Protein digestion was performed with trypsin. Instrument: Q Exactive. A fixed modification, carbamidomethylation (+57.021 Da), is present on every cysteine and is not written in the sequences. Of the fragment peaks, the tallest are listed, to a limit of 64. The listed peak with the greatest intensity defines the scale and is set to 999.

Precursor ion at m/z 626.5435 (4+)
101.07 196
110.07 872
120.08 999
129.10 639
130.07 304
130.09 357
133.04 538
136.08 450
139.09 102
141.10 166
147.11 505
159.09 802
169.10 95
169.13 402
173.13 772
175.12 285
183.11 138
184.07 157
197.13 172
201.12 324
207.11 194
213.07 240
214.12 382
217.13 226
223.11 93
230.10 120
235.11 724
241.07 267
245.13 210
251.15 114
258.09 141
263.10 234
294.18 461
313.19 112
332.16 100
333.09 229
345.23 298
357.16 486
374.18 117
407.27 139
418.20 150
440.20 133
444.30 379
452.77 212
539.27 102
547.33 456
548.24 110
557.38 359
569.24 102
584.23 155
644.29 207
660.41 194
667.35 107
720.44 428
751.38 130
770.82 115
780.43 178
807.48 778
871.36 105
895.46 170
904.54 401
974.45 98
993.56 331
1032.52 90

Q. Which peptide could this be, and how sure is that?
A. CPVTVCGDIHGQFHDLMELFK
Estimated confidence: 0.99

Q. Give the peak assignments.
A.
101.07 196 Imm-Q
110.07 872 Imm-H
120.08 999 Imm-F
129.10 639 y1-H2O
130.07 304 unassigned
130.09 357 y1-NH3
133.04 538 a1
136.08 450 unassigned
139.09 102 unassigned
141.10 166 unassigned
147.11 505 y1
159.09 802 unassigned
169.10 95 unassigned
169.13 402 unassigned
173.13 772 unassigned
175.12 285 unassigned
183.11 138 unassigned
184.07 157 unassigned
197.13 172 unassigned
201.12 324 unassigned
207.11 194 unassigned
213.07 240 unassigned
214.12 382 unassigned
217.13 226 unassigned
223.11 93 unassigned
230.10 120 a2
235.11 724 unassigned
241.07 267 unassigned
245.13 210 unassigned
251.15 114 unassigned
258.09 141 b2
263.10 234 unassigned
294.18 461 y2
313.19 112 unassigned
332.16 100 unassigned
333.09 229 internal CGD
345.23 298 unassigned
357.16 486 b3
374.18 117 internal LME
407.27 139 y3
418.20 150 unassigned
440.20 133 b4-H2O
444.30 379 unassigned
452.77 212 unassigned
539.27 102 unassigned
547.33 456 unassigned
548.24 110 unassigned
557.38 359 unassigned
569.24 102 unassigned
584.23 155 unassigned
644.29 207 unassigned
660.41 194 unassigned
667.35 107 y5
720.44 428 unassigned
751.38 130 unassigned
770.82 115 unassigned
780.43 178 y6
807.48 778 unassigned
871.36 105 unassigned
895.46 170 y7
904.54 401 unassigned
974.45 98 unassigned
993.56 331 unassigned
1032.52 90 y8